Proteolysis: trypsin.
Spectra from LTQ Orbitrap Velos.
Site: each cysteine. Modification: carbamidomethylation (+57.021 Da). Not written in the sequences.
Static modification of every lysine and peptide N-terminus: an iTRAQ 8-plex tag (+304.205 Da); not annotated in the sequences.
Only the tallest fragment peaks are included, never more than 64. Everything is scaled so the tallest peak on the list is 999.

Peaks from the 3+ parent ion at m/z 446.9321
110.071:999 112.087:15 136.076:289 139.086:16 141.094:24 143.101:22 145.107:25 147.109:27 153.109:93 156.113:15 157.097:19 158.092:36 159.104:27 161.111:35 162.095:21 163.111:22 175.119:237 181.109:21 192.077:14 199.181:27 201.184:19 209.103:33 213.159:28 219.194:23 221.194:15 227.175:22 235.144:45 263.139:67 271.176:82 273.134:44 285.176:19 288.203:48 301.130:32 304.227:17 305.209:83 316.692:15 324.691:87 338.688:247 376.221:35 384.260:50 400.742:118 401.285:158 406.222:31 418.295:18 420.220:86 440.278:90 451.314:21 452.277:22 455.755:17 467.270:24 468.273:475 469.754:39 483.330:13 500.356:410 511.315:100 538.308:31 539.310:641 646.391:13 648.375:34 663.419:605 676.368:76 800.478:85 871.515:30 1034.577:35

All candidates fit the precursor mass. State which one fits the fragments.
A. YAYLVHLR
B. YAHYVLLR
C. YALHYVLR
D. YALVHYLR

The answer is B, YAHYVLLR. Compare the matched b and y ions: 7 for A, 14 for B, 7 for C and 7 for D.

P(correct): 99%
Explained peaks: imm H at 110.071, imm R-NH3 at 112.087, imm Y at 136.076, y1-NH3 at 158.092, y1 at 175.119, int. AH-CO at 181.109, int. LL-CO at 199.181, int. AH at 209.103, int. VL at 213.159, int. LL at 227.175, int. YV-CO at 235.144, int. YV at 263.139, y2-NH3 at 271.176, int. HY-CO at 273.134, y2 at 288.203, int. HY at 301.130, b3^2 at 338.688, int. YVL at 376.221, y3-NH3 at 384.260, y6^2 at 400.742, y3 at 401.285, b4^2 at 420.220, a1 at 440.278, b1 at 468.273, b5^2 at 469.754, y4-NH3 at 483.330, y4 at 500.356, a2 at 511.315, b2 at 539.310, y5-NH3 at 646.391, a3 at 648.375, y5 at 663.419, b3 at 676.368, y6 at 800.478, y7 at 871.515